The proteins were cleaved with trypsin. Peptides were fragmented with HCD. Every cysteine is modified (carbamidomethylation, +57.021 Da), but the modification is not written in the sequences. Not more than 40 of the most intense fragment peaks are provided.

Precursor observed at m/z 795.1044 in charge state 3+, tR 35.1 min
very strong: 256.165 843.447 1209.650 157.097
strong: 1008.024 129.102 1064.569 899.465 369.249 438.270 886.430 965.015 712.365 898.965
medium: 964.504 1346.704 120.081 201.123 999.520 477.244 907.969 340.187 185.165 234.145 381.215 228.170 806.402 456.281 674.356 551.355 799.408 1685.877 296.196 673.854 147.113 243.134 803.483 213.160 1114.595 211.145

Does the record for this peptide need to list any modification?
Yes, carbamylation on the N-terminus.

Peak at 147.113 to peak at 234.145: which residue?
Gap of 87.032 observed, consistent with residue mass 87.032 for serine (S).

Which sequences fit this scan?
[Carbamyl]-LVLSLEPLEHPLISSPSFFSK 99%

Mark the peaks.
147.11 → y1
234.15 → y2
381.22 → y3
712.37 → y6
886.43 → y8
999.52 → y9
1209.65 → y11
1346.70 → y12
673.85 → y12(2+)
1685.88 → y15
843.45 → y15(2+)
907.97 → y16(2+)
964.50 → y17(2+)
1008.02 → y18(2+)
1064.57 → y19(2+)
157.10 → b1
256.17 → b2
369.25 → b3
456.28 → b4
898.97 → y16-18(2+)
438.27 → b4-18
551.36 → b5-18
129.10 → a1
228.17 → a2
185.17 → int(VL-28)
201.12 → int(LS)
211.15 → int(PL)
213.16 → int(VL)
243.13 → int(LE)
340.19 → int(LEP)
477.24 → int(PLEH)
120.08 → imm F
674.36 → y12(2+)+i
899.47 → y16-18(2+)+i

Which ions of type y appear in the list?
y1, y2, y3, y6, y8, y9, y11, y12, y15, y16, y17, y18 and y19.

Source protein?
Telomere-associated protein RIF1 (RIF1, Q5UIP0), residues 453 to 473.